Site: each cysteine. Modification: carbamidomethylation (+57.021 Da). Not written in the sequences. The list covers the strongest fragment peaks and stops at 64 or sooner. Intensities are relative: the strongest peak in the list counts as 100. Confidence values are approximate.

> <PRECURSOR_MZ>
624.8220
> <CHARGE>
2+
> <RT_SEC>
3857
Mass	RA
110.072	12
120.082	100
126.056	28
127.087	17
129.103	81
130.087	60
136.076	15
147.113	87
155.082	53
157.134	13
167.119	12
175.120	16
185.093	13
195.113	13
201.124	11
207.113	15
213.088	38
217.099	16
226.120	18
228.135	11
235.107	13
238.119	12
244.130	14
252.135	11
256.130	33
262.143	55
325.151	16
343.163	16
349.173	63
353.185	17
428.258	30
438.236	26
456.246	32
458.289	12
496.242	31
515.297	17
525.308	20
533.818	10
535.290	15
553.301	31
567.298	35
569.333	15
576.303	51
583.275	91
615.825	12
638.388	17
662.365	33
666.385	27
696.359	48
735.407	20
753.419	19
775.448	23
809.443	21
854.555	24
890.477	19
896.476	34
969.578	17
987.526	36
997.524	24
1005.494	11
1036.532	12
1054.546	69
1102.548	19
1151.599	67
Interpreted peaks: 147.113 y1, 262.143 y2, 349.173 y3, 496.242 y4, 583.275 y5, 696.359 y6, 809.443 y7, 896.476 y8, 997.524 y9, 1054.546 y10, 1151.599 y11, 576.303 y11++, 195.113 b2, 252.135 b3, 353.185 b4, 553.301 b6, 666.385 b7, 753.419 b8, 987.526 b10, 1102.548 b11, 129.103 y1-H2O, 130.087 y1-NH3, 244.130 y2-H2O, 1036.532 y10-H2O, 567.298 y11-H2O++, 535.290 b6-H2O, 735.407 b8-H2O, 167.119 a2, 525.308 a6, 638.388 a7, 615.825 parent-H2O++, 127.087 int. PG-CO, 155.082 int. PG, 201.124 int. SL, 207.113 int. SF-CO, 217.099 int. SF-H2O, 235.107 int. SF, 238.119 int. PGT-H2O, 256.130 int. PGT, 343.163 int. PGTS, 456.246 int. PGTSL, 569.333 int. PGTSLI, 120.082 immonium F
Ranked matches:
1. PPGTSLISFSDK	0.90
Mods: none
Chemical formula: C56H89N13O19
Theoretical neutral mass: 1247.6398 Da
Explained intensity: 78%
Cleavages seen: 11 of 11
Protein match: Alanine--glyoxylate aminotransferase (AGXT, P21549)
Organism: Homo sapiens
Order not fixed by the main ion series: none

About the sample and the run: Species sampled: Homo sapiens. Sample details: material: liver tissue; method: LC-MS/MS, Q Exactive HF. Fragmentation method: HCD.